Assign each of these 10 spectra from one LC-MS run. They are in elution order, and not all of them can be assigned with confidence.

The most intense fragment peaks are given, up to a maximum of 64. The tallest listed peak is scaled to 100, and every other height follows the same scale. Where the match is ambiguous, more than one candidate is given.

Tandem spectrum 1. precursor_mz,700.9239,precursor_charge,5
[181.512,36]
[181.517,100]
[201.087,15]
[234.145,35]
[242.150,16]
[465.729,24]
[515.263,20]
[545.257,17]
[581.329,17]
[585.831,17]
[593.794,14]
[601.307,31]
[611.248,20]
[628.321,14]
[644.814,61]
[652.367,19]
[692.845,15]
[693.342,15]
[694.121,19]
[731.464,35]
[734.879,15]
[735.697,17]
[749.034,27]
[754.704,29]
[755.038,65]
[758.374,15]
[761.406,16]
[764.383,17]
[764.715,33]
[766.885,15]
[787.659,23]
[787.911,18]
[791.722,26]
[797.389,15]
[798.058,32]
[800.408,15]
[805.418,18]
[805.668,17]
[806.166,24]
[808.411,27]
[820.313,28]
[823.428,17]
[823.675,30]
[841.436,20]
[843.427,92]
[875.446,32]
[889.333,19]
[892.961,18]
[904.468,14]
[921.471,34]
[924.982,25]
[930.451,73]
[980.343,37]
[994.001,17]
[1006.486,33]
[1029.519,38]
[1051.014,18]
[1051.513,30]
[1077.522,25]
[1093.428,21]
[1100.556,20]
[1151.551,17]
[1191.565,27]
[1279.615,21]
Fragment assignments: {"234.145": "y2+", "545.257": "b5+", "611.248": "b10++", "731.464": "y7+", "820.313": "b7+", "980.343": "b8+", "1093.428": "b9+"}
Call: KEAESC(cam)DC(cam)LQGFQVC(cam)HSLGGGTGSGM(ox)GTLLISK
Certainty: 0.60
Next best: something else, 0.40

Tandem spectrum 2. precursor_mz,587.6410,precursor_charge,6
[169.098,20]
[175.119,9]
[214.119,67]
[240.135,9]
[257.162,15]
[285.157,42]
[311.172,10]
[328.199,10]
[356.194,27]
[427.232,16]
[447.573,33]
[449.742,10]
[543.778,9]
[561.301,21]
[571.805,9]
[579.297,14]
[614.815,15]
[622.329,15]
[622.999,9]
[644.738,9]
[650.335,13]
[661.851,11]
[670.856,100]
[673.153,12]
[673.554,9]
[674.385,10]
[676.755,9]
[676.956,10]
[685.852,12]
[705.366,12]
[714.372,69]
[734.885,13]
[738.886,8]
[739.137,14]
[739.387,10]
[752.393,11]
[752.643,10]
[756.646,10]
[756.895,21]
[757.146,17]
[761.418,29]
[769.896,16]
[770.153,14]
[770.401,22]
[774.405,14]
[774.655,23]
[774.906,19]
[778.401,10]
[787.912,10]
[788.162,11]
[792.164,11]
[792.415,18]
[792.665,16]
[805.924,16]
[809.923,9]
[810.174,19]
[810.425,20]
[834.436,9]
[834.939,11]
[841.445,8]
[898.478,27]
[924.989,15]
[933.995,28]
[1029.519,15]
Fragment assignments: {"175.119": "y1+", "214.119": "b3+", "257.162": "a4+", "285.157": "b4+", "328.199": "a5+", "356.194": "b5+", "427.232": "b6+", "447.573": "y12+++", "449.742": "y8++", "561.301": "y5+", "571.805": "y10++", "622.329": "y11++", "622.999": "y17+++", "661.851": "y12-H2O++", "670.856": "y12++", "674.385": "y6+", "705.366": "y13-H2O++", "714.372": "y13++", "761.418": "y7+", "834.939": "y15++", "898.478": "y8+", "924.989": "y17-H2O++", "933.995": "y17++", "1029.519": "y9+"}
Call: AAAAAAAAGAAHAAKNEHVPTLQSPTLMHSLGTLDR
Certainty: 0.90
Next best: none close
Calculated monoisotopic mass: 3519.8005 Da | Explained intensity: 53% | Bonds covered: 16 of 35 | From protein: Uncharacterized protein (CHLRE_12g536550v5, A8IVI0) | Residues the ladder does not order: A7-V19, P20-T21, L22-Q23, G32-D35

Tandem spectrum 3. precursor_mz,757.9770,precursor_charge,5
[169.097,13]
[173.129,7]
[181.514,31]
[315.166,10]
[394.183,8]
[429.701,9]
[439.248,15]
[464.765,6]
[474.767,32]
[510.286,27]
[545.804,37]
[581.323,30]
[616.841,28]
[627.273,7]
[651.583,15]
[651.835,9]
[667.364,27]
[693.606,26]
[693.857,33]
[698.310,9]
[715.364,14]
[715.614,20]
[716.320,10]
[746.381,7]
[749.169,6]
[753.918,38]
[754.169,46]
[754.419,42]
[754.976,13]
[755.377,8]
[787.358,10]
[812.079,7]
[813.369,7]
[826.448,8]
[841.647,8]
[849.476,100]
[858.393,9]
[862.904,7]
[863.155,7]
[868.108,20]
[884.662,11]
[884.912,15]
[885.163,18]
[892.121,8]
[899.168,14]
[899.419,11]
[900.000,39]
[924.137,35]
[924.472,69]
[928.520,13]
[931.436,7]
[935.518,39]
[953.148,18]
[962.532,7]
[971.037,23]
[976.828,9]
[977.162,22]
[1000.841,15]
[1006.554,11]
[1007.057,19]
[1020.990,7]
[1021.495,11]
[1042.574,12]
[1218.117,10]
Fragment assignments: {"627.273": "b8-H2O+", "698.310": "b9-H2O+", "716.320": "b9+", "787.358": "b10+", "812.079": "y23+++", "858.393": "b11+", "868.108": "y25+++", "924.137": "y27+++", "924.472": "y27+++ isotope", "953.148": "y28+++", "976.828": "y29+++", "977.162": "y29+++ isotope", "1020.990": "y19++", "1021.495": "y19++ isotope"}
Call: AADGSAATAAAASPAPAPAPKPAPLHMTFDDGRGDGDVLK
Certainty: 0.60
Next best: something else, 0.40

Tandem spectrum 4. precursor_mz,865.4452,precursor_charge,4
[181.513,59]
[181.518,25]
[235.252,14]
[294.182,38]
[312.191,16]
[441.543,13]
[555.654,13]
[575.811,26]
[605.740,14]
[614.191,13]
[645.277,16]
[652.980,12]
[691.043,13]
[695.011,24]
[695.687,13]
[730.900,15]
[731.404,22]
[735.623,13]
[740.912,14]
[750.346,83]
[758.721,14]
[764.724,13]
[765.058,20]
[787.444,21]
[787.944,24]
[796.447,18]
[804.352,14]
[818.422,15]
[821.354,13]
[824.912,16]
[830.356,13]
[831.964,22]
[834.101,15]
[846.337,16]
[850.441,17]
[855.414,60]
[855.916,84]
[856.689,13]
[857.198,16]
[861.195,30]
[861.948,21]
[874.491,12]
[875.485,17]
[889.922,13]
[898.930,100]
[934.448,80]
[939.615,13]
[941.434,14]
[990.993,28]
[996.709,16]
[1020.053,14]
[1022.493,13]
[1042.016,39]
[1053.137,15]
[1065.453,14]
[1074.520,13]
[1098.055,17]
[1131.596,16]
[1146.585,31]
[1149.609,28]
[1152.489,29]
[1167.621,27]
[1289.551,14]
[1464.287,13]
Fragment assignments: {"294.182": "int TPL-H2O", "312.191": "int TPL", "645.277": "y14++", "730.900": "b15-H2O++", "731.404": "b15-H2O++ isotope", "750.346": "y16++", "764.724": "y24+++", "765.058": "y24+++ isotope", "787.444": "b16-H2O++", "787.944": "b16-H2O++ isotope", "796.447": "b16++", "831.964": "b17++", "855.414": "y18++", "855.916": "y18++ isotope", "861.195": "prec-NH3++++", "875.485": "b18++", "889.922": "y19-H2O++", "898.930": "y19++", "934.448": "y20++", "990.993": "y21++", "1065.453": "y12+", "1098.055": "y23++", "1146.585": "y24++", "1149.609": "b12-H2O+", "1152.489": "y13+", "1167.621": "b12+", "1289.551": "y14+"}
Call: LALM(ox)GAHALATTPLTLASPLPIHSNSDASAGGSGSR
Certainty: 0.90
Next best: none close
Calculated monoisotopic mass: 3457.7624 Da | Explained intensity: 58% | Bonds covered: 10 of 35 | From protein: AAA+ ATPase domain-containing protein (CHLRE_06g297850v5, A0A2K3DQQ4) | Residues the ladder does not order: L1-T12, L14-T15, P19-L20, P21-I22, N25-R36

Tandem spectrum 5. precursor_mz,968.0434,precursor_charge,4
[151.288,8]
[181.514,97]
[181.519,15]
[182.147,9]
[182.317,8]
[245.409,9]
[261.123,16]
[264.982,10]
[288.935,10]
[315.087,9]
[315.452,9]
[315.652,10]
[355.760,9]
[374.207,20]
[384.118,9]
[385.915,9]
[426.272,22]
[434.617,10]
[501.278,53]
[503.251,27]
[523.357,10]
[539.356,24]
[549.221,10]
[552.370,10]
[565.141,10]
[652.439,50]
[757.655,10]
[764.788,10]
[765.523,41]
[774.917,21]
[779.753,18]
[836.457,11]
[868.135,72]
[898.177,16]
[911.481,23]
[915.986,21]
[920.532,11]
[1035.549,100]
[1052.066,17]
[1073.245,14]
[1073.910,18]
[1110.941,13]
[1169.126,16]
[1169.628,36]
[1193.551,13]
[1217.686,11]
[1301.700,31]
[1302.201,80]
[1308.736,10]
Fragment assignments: {"261.123": "int PY", "374.207": "int LPY", "426.272": "b4+", "501.278": "y5+", "503.251": "int PYLE", "539.356": "b5+", "652.439": "b6+", "765.523": "b7+", "774.917": "y15++", "779.753": "y23+++", "868.135": "y26+++", "915.986": "y18++", "1035.549": "y30+++", "1073.245": "y31+++", "1110.941": "y32+++", "1169.126": "y23++", "1169.628": "y23++ isotope", "1301.700": "y26++", "1302.201": "y26++ isotope"}
Call: LLQALLLPYLEPPAPPPSKPGQPPPPPPPPRDPGATR
Certainty: 0.90
Next best: none close
Calculated monoisotopic mass: 3868.1404 Da | Explained intensity: 62% | Bonds covered: 9 of 36 | From protein: Uncharacterized protein (CHLRE_12g555950v5, A0A2K3D5V4) | Residues the ladder does not order: L1-A4, P8-E11, P12-A14, P15-K19, P20-Q22, P23-D32, P33-R37

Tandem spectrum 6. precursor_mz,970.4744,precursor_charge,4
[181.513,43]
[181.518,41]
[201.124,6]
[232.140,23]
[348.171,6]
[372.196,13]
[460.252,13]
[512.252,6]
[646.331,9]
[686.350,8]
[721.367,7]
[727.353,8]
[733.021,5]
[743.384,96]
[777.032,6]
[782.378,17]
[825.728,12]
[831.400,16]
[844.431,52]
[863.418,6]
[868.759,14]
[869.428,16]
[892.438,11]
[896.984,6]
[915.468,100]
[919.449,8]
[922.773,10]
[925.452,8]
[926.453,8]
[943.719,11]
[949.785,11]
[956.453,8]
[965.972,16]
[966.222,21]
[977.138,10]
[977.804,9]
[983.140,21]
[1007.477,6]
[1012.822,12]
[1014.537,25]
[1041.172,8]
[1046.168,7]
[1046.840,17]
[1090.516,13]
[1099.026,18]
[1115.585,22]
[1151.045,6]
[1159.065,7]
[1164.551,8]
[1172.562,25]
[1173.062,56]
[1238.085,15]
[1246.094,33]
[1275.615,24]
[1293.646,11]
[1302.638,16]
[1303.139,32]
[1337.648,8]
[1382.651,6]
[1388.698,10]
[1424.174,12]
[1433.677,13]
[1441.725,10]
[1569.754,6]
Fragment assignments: {"201.124": "int LS", "232.140": "y2+", "372.196": "y6++", "460.252": "y4+", "512.252": "int PWLD", "646.331": "y5+", "721.367": "b14++", "733.021": "b22+++", "743.384": "y6+", "844.431": "y7+", "863.418": "y33++++", "868.759": "b25+++", "915.468": "y8+", "965.972": "prec-H2O++++", "966.222": "prec-NH3++++", "1014.537": "y9+", "1046.168": "b30+++", "1090.516": "b22-NH3++", "1099.026": "b22++", "1115.585": "y10+", "1172.562": "b23++", "1173.062": "b23++ isotope", "1246.094": "b24++", "1275.615": "y11+", "1302.638": "b25++", "1303.139": "b25++ isotope", "1382.651": "b26++", "1388.698": "y12+", "1424.174": "b27-H2O++", "1441.725": "b14+", "1569.754": "y29++"}
Call: YKHTGPGILSMANAGPNTNGSQFFIC(cam)TVATPWLDGR
Certainty: 0.90
Next best: none close
Calculated monoisotopic mass: 3877.8668 Da | Explained intensity: 63% | Bonds covered: 15 of 35 | From protein: Peptidyl-prolyl cis-trans isomerase (CHLRE_12g495951v5, A8JDL5) | Residues the ladder does not order: Y1-H3, T4-G7, I8-A14, G15-Q22, L33-D34, G35-R36

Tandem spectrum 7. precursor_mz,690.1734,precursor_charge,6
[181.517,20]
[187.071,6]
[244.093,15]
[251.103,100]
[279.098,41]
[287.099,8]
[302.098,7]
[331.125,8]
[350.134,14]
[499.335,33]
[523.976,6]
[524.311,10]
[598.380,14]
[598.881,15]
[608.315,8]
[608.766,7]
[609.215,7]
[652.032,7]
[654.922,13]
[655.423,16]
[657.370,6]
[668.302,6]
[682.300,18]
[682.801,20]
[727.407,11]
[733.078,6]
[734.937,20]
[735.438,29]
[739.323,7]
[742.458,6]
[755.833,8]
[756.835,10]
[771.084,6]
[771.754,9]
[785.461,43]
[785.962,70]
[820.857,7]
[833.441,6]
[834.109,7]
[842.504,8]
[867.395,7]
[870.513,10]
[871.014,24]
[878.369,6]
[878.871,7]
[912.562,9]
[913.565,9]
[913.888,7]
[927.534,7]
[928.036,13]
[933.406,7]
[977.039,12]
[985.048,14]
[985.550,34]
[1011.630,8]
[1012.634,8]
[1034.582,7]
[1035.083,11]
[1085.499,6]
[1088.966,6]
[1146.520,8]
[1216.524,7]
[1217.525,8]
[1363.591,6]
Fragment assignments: {"187.071": "int AD", "244.093": "int DQ", "251.103": "a2+", "279.098": "b2+", "287.099": "int DNG", "302.098": "int DAD", "331.125": "int AGSD", "350.134": "b3+", "499.335": "y4+", "523.976": "y14+++", "524.311": "y14+++ isotope", "598.380": "y11++", "598.881": "y11++ isotope", "608.315": "int PARPAD", "608.766": "b12++", "609.215": "b6+", "654.922": "y12++", "655.423": "y12++ isotope", "682.300": "b13++", "682.801": "b13++ isotope", "734.937": "y13++", "735.438": "y13++ isotope", "742.458": "y6+", "755.833": "b14++", "771.084": "y21+++", "785.461": "y14++", "785.962": "y14++ isotope", "870.513": "y16++", "912.562": "y8+", "913.565": "y8+ isotope", "927.534": "y17++", "928.036": "y17++ isotope", "933.406": "b9+", "985.048": "y18++", "1011.630": "y9+", "1012.634": "y9+ isotope", "1034.582": "y19++", "1035.083": "y19++ isotope", "1216.524": "b12+", "1217.525": "b12+ isotope", "1363.591": "b13+"}
Call: DYAGSDPARPADFFEDADQVDNGLTC(cam)LAIVGIKDPVRK
Certainty: 0.99
Next best: none close
Calculated monoisotopic mass: 4134.9957 Da | Explained intensity: 75% | Bonds covered: 20 of 37 | From protein: Calcium-transporting ATPase (CHLRE_02g145100v5, A0A2K3E3U6) | Residues the ladder does not order: D1-Y2, G4-D6, P7-R9, P10-D12, E15-A17, D18-Q19, G23-L24, A28-I29, G31-I32, K33-D34, P35-K38

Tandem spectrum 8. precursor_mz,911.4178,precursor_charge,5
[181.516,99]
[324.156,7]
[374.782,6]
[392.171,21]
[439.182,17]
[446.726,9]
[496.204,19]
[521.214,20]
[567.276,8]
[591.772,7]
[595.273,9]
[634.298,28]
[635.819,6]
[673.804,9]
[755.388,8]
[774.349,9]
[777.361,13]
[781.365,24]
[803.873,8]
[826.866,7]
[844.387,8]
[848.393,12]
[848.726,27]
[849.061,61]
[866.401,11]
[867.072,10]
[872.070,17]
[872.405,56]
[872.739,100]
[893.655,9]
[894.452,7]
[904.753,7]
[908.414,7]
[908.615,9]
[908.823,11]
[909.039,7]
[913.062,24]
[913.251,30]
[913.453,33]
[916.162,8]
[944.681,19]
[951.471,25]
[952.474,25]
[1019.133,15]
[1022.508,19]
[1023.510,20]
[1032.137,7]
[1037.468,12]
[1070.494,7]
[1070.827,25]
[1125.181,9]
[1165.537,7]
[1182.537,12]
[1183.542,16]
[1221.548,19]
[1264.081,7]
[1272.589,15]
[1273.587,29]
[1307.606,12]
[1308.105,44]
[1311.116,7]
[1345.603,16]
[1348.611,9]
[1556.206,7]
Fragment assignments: {"324.156": "int PPE", "392.171": "y3+", "439.182": "int PPED", "446.726": "b7++", "496.204": "int PPEDG", "521.214": "y4+", "591.772": "y10++", "595.273": "int PPEDGV", "634.298": "y5+", "755.388": "b6+", "781.365": "y6+", "848.393": "b22+++", "848.726": "b22+++ isotope", "849.061": "b22+++ 2nd isotope", "872.070": "b23+++", "894.452": "y7+", "951.471": "y8+", "952.474": "y8+ isotope", "1022.508": "y9+", "1023.510": "y9+ isotope", "1070.494": "b18-NH3++", "1182.537": "y10+", "1183.542": "y10+ isotope", "1307.606": "b23++", "1345.603": "y11+"}
Call: C(cam)RIPIDHIDFDFEVRDGAGDVDAPPEDGVYC(cam)AGLFLEGC(cam)R
Certainty: 0.90
Next best: none close
Calculated monoisotopic mass: 4552.0522 Da | Explained intensity: 38% | Bonds covered: 13 of 39 | Residues the ladder does not order: C1-D6, I8-D22, P24-V29, G38-R40

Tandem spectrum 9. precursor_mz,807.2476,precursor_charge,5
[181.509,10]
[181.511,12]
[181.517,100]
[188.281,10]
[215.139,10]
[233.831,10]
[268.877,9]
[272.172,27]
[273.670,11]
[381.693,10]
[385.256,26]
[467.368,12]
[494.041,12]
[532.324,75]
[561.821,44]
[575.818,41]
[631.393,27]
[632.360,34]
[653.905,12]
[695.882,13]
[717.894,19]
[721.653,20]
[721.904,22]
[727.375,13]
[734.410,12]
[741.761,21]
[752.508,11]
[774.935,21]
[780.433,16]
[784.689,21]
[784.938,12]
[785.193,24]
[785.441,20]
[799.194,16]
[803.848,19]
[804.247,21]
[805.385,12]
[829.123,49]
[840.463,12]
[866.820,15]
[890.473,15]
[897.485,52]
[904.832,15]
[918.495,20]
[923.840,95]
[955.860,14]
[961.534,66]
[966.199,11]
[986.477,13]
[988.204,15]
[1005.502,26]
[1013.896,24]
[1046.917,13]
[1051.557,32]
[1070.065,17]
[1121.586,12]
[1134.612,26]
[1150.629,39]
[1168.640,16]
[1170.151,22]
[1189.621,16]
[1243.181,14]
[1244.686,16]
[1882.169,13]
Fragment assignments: {"272.172": "y2+", "385.256": "y3+", "532.324": "y4+", "575.818": "b11++", "631.393": "y5+", "632.360": "b12++", "717.894": "b14++", "727.375": "b6+", "741.761": "y20+++", "803.848": "prec-NH3^5", "829.123": "y22+++", "840.463": "b7+", "866.820": "y23+++", "890.473": "y8+", "897.485": "b8+", "904.832": "y24+++", "923.840": "y25+++", "961.534": "y26+++", "1005.502": "y9+", "1051.557": "b10+", "1134.612": "b32+++", "1150.629": "b11+", "1189.621": "y11+", "1243.181": "y22++"}
Call: KPLC(cam)VELGPGVLGNIFDGIQRPLKQIAIDSGDVFIPR
Certainty: 0.90
Next best: none close
Calculated monoisotopic mass: 4031.2030 Da | Explained intensity: 52% | Bonds covered: 17 of 36 | From protein: H(+)-transporting two-sector ATPase (CHLRE_10g461050v5, A8I164) | Residues the ladder does not order: K1-E6, P9-G10, F16-D17, G18-I26, A27-I28, S30-D32, P36-R37

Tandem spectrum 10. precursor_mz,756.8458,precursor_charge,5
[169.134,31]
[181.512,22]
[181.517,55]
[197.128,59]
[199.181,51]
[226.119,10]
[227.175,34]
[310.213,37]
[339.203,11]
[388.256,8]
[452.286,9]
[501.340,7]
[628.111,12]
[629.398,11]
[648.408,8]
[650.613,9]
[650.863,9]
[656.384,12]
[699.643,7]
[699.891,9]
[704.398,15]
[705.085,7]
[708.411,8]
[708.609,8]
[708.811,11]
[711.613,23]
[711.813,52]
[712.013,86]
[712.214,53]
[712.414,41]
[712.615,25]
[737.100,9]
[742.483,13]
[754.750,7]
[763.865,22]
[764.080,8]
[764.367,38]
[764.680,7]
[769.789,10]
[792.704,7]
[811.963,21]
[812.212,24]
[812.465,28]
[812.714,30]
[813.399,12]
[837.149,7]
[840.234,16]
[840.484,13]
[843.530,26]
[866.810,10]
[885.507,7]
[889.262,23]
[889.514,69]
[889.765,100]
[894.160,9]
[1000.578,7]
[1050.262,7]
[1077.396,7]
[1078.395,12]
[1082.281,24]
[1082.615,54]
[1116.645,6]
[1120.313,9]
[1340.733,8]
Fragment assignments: {"199.181": "a2+", "227.175": "b2+", "388.256": "y3+", "501.340": "y4+", "629.398": "y5+", "711.613": "y31^5", "711.813": "y31^5 isotope", "712.013": "y31^5 2nd isotope", "712.214": "y31^5 3rd isotope", "742.483": "y6+", "843.530": "y7+", "894.160": "y23+++", "1082.281": "y28+++", "1082.615": "y28+++ isotope", "1116.645": "y9+", "1340.733": "y23++"}
Call: ILPVIPQLIIPIKTALNTRDHSVMC(cam)ITLQLLQK
Certainty: 0.90
Next best: none close
Calculated monoisotopic mass: 3779.1933 Da | Explained intensity: 34% | Bonds covered: 9 of 32 | From protein: Parkin-co-regulated gene product (PACRG, B1B601) | Residues the ladder does not order: P3-I5, P6-I10, P11-M24, C25-I26, L31-K33

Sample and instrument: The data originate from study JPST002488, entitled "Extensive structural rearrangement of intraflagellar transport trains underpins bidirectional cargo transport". Sample source (organism): Chlamydomonas reinhardtii. Recorded for this sample: strain: CC-4422 (dhc1b-3, mt+); genotype: dhc1b-3 temperature-sensitive dynein-2 heavy chain mutant; material: cilia; treatment: 34 °C for 10 hours, in situ DSSO cross-linking; medium: Tris-acetate-phosphate (TAP); extract: DSSO cross-linked peptides, size exclusion chromatography fraction; fraction: SEC B2. The peptides result from digestion with trypsin. Measured on Orbitrap Eclipse.